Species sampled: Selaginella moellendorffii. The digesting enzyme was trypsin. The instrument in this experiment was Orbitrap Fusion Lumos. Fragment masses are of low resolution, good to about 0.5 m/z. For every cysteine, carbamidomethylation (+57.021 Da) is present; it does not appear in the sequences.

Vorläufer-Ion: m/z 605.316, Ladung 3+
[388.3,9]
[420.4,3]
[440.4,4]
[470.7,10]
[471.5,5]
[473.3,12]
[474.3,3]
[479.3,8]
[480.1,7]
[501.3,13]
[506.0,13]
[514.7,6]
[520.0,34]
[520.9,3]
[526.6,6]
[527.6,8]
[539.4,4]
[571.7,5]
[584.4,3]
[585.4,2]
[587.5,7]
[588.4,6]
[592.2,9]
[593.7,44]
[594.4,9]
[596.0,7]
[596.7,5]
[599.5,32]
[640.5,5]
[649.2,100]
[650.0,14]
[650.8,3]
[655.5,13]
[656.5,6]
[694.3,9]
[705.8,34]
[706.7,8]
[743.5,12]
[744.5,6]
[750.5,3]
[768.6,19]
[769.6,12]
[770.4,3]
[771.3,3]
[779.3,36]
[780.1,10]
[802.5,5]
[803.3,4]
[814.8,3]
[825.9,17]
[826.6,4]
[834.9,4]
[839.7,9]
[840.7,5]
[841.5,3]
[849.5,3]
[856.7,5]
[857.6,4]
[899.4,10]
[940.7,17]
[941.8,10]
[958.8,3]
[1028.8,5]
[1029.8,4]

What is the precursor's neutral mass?
Multiplying (m/z − 1.00728) by 3 gives a neutral mass of 1812.926 Da.

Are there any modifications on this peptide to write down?
No.

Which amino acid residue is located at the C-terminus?
The residue is lysine (K).

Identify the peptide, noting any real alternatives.
QEFINELTALEEHLK (prob. 0.99)

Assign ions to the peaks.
{"y5": 655.5, "y6": 768.6, "y7": 839.7, "y7(2+)": 420.4, "y8": 940.7, "y9(2+)": 527.6, "y10(2+)": 592.2, "y11(2+)": 649.2, "y12(2+)": 705.8, "y13(2+)": 779.3, "y13(3+)": 520.0, "b3-17": 388.3, "b6-18": 743.5, "prec-18(3+)": 599.5, "y5 iso1": 656.5, "y7 iso1": 840.7, "y8 iso1": 941.8}

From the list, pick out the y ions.
y5, y6, y7, y8, y9, y10, y11, y12 and y13.

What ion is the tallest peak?
The identity of the m/z 649.2 peak is y11(2+): the last 11 residues (NELTALEEHLK), charge 2+.